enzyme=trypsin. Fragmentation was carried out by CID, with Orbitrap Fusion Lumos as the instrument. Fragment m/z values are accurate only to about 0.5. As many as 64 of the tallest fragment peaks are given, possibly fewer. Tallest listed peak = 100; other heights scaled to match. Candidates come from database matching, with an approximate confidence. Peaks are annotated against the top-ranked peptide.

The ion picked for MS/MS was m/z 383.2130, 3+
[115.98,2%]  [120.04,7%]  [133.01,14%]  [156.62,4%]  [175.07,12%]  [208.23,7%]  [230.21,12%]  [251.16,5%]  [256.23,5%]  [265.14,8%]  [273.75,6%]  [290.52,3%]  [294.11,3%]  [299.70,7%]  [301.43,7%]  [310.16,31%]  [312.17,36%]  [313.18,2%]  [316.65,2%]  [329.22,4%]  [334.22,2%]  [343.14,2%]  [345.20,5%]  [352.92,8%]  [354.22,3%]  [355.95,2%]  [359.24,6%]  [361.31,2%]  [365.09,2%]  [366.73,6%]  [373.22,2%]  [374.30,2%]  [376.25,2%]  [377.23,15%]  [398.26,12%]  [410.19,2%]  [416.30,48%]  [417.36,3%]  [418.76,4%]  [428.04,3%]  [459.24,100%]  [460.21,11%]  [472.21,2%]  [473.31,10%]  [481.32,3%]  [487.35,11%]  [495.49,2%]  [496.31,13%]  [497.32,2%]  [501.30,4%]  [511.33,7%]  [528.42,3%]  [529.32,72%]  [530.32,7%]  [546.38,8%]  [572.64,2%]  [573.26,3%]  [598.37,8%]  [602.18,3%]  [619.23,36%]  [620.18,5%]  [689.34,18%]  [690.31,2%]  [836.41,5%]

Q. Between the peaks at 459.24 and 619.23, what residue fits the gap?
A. The step is 159.99; cysteine (C) with carbamidomethylation has residue mass 160.03 and matches it.

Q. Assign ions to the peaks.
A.
175.07 → y1 +R
312.17 → y2 +H
459.24 → y3 +F
230.21 → y3(2+)
619.23 → y4 +C[+57.0215]
310.16 → y4(2+)
366.73 → y5(2+) +L
329.22 → b1 +[+229.1629]-V
416.30 → b2 +S
529.32 → b3 +L
265.14 → b3(2+)
689.34 → b4 +C[+57.0215]
345.20 → b4(2+)
836.41 → b5 +F
418.76 → b5(2+)
487.35 → b6(2+) +H
294.11 → y2-H2O
602.18 → y4-NH3
398.26 → b2-H2O
511.33 → b3-H2O
501.30 → a3
377.23 → prec-H2O(3+)
120.04 → imm. F
417.36 → b2 13C
460.21 → y3 13C
530.32 → b3 13C
620.18 → y4 13C
690.31 → b4 13C

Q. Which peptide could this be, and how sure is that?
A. [+229.1629]-VSLC[+57.0215]FHR (99%)

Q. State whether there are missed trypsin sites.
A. None were missed.

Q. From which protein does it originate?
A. Receptor-interacting serine/threonine-protein kinase 1 (RIPK1, Q13546), residues 31 to 37.